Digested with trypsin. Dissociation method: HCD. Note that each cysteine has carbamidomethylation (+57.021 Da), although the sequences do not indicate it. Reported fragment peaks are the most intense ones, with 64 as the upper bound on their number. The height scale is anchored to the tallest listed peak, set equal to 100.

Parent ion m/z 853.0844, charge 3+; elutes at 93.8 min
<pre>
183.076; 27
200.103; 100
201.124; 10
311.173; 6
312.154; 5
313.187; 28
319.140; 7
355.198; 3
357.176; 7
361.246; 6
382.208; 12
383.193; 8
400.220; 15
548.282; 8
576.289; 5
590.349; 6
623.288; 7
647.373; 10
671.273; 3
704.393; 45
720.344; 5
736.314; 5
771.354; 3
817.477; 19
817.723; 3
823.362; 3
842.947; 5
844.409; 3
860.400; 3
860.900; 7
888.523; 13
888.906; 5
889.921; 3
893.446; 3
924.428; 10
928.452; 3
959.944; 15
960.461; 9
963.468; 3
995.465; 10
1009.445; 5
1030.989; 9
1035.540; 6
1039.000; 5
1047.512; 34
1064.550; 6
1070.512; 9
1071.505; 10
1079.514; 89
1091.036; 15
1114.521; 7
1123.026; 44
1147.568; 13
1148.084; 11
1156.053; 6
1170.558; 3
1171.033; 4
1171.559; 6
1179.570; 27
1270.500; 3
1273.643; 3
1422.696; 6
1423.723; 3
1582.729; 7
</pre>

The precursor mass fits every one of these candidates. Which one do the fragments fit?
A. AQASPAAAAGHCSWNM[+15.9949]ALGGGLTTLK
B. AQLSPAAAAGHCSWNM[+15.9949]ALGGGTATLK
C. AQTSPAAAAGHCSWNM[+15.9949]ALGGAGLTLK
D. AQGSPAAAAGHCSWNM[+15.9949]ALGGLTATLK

Option B.

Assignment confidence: 0.99
Peak assignments:
200.103  b2
1079.514  y22²⁺
704.393  y8
1123.026  y23²⁺
1047.512  y22-CH4SO²⁺
313.187  b3
183.076  b2-NH3
1179.570  y24²⁺
817.477  y9
400.220  b4
959.944  y19²⁺
888.523  y10
1147.568  y24-CH4SO²⁺
382.208  b4-H2O
201.124  internal LS
995.465  y20²⁺
924.428  y18²⁺
647.373  y7
1030.989  y21²⁺
1070.512  y22-H2O²⁺
383.193  b4-NH3
1582.729  y15
1114.521  y23-NH3²⁺
361.246  y3
1422.696  y14
311.173  internal PAAA
1035.540  y11
590.349  y6
888.906  y17²⁺
860.400  y16²⁺
1170.558  y24-H2O²⁺
963.468  y20-CH4SO²⁺